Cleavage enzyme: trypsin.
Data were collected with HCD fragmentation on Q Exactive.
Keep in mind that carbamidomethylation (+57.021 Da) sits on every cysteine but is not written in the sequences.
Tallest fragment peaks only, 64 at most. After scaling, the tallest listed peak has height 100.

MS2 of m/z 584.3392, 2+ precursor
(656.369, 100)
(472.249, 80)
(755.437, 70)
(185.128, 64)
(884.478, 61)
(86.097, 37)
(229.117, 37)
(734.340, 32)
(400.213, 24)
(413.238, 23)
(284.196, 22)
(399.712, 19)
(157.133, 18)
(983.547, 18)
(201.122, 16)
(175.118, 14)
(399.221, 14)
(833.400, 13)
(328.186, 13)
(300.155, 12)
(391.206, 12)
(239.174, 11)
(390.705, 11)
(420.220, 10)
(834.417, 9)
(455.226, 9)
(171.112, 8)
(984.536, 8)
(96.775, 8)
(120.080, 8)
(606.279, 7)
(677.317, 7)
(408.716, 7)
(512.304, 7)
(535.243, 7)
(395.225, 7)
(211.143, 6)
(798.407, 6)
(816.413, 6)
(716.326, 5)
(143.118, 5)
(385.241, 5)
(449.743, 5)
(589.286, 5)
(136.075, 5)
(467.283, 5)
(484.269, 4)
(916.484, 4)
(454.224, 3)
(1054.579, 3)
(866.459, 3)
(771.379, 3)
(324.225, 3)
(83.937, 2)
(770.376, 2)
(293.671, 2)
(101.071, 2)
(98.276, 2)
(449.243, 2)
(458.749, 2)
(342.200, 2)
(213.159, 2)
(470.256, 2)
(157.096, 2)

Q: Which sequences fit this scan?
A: LAVEVAIPAER (0.99)

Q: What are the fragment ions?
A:
- immonium L/I, 86.097
- int(AV-CO), 143.118
- a2, 157.133
- int(AV), 171.112
- y1, 175.118
- b2, 185.128
- int(VE-CO), 201.122
- int(IP), 211.143
- int(VE), 229.117
- b3, 284.196
- int(AVE), 300.155
- int(VEV), 328.186
- a4, 385.241
- b4-H2O, 395.225
- int(AVEV), 399.221
- b4, 413.238
- y4-NH3, 455.226
- y4, 472.249
- b5, 512.304
- y6, 656.369
- y7, 755.437
- y8, 884.478
- y9, 983.547
- y10, 1054.579

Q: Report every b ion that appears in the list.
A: b2, b3, b4 and b5.

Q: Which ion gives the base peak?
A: The m/z 656.369 peak is y6, meaning the last 6 residues (AIPAER), charge 1+.

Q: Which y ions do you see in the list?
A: y1, y4, y6, y7, y8, y9 and y10.

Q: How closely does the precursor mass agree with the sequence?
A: Error -1.8 ppm vs. calculated m/z 584.3402.